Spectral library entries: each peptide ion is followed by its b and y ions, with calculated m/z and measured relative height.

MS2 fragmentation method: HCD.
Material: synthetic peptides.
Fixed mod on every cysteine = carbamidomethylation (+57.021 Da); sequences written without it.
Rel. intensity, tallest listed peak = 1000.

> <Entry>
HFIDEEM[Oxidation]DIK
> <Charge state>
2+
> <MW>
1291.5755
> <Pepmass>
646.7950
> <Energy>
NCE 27
    m/z (Th)    Rel. Int.   assignment
======================================
     147.113          154           y1
     260.197          461           y2
     285.135         1000           b2
     398.219          154           b3
     517.200           38         b8++
     642.288           38           b5
     651.302           77           y5
     771.331           77           b6
     780.344          154           y6
     895.371          308           y7
     918.366           38           b7
    1008.455          923           y8
    1033.393          500           b8
    1146.477          115           b9
    1155.524          461           y9

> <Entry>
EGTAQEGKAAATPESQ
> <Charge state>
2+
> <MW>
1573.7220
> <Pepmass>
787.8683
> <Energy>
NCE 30
    m/z (Th)    Rel. Int.   assignment
======================================
     147.076          140           y1
     187.071           20           b2
     234.108          500           y2
     288.119           50           b3
     359.156           20           b4
     363.151           30           y3
     460.204         1000           y4
     487.215           40           b5
     558.270           20        b12++
     561.251          190           y5
     606.796           10        b13++
     616.257           50           b6
     632.289           10           y6
     673.279           20           b7
     714.834           10        b15++
     801.374           20           b8
     872.411           70           b9
     902.458           10           y9
     943.448           90          b10
     959.479           90          y10
    1014.485          120          b11
    1088.522           70          y11
    1115.533          290          b12
    1216.580           40          y12
    1287.618           20          y13
    1341.628           70          b14
    1428.660           20          b15

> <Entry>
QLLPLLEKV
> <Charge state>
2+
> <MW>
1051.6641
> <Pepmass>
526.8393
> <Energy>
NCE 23
    m/z (Th)    Rel. Int.   assignment
======================================
     118.086           30           y1
     242.150          240           b2
     246.181          120           y2
     349.726          730         y6++
     355.234          200           b3
     375.224          130           y3
     406.268          100         y7++
     468.300           40         b8++
     488.308          120           y4
     601.392           50           y5
     678.455           20           b6
     698.445         1000           y6
     807.497           40           b7
     811.529          360           y7
     924.613           20           y8

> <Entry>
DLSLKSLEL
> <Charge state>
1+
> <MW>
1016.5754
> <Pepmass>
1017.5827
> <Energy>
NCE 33
    m/z (Th)    Rel. Int.   assignment
======================================
     229.118          612           b2
     316.150         1000           b3
     429.234          204           b4
     557.329          153           b5
     589.356          398           y5
     644.361          633           b6
     702.440           92           y6
     757.445          163           b7
     886.488          163           b8

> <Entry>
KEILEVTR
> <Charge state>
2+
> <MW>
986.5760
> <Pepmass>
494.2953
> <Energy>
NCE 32
    m/z (Th)    Rel. Int.   assignment
======================================
     175.119          470           y1
     258.145           80           b2
     276.167           50           y2
     371.229          120           b3
     375.235          140           y3
     484.313           30           b4
     504.278          340           y4
     617.362          620           y5
     730.446          970           y6
     859.488         1000           y7

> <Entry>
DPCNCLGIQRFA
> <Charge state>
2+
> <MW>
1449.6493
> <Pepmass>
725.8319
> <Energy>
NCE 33
    m/z (Th)    Rel. Int.   assignment
======================================
     213.087          170           b2
     237.123           50           y2
     373.118          340           b3
     393.224          280           y3
     487.161          190           b4
     521.283          420           y4
     607.774           50        b10++
     619.792           20        y10++
     634.367          180           y5
     647.191          120           b5
     668.318          150        y11++
     691.389         1000           y6
     760.275           40           b6
     804.473          400           y7
     817.297           40           b7
     930.381           30           b8
     964.503          310           y8
    1078.546          330           y9
    1238.577          160          y10

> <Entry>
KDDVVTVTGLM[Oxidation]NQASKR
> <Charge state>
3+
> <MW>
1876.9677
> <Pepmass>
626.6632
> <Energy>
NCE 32
    m/z (Th)    Rel. Int.   assignment
======================================
     175.119          542           y1
     244.129          362           b2
     303.214          132           y2
     329.674           96         b6++
     352.196          108         y6++
     359.156          362           b3
     390.246          362           y3
     425.714          313         y7++
     429.732           60         b8++
     458.225          313           b4
     461.283          674           y4
     482.256          193         y8++
     510.766          313         y9++
     557.293          446           b5
     561.290          602        y10++
     589.342          398           y5
     610.824          217        y11++
     658.341          506           b6
     661.348          711        y12++
     703.385         1000           y6
     709.353           36        b13++
     710.882          494        y13++
     744.872           36        b14++
     757.409          398           b7
     760.417          181        y14++
     817.930          241        y15++
     850.420          578           y7
     852.435           96        b16++
     858.457          132           b8
     875.444          410        y16++
     915.478          542           b9
     963.504           96           y8
    1020.526          422           y9
    1028.562          241          b10
    1121.573          374          y10
    1175.598           36          b11
    1220.642          108          y11
    1321.689           96          y12

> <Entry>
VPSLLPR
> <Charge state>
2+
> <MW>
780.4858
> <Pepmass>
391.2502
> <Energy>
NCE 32
    m/z (Th)    Rel. Int.   assignment
======================================
     175.119           30           y1
     197.128           40           b2
     272.172          100           y2
     341.716          400         y6++
     385.256          130           y3
     498.340          280           y4
     585.372         1000           y5
     682.425          270           y6

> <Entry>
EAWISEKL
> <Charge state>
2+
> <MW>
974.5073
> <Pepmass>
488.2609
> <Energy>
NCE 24
    m/z (Th)    Rel. Int.   assignment
======================================
     132.102          400           y1
     201.087           80           b2
     260.197           90           y2
     295.181           10         y5++
     387.166           80           b3
     388.221          180         y6++
     389.239           60           y3
     422.714         1000         b7++
     476.271          940           y4
     500.250           20           b4
     589.356          380           y5
     775.435          280           y6
     846.472           30           y7

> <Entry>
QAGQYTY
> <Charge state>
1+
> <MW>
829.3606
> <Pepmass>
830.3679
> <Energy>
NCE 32
    m/z (Th)    Rel. Int.   assignment
======================================
     200.103          400           b2
     257.124         1000           b3
     283.129          320           y2
     385.183          360           b4
     446.192          230           y3
     548.246          200           b5
     631.272          180           y5
     649.294          110           b6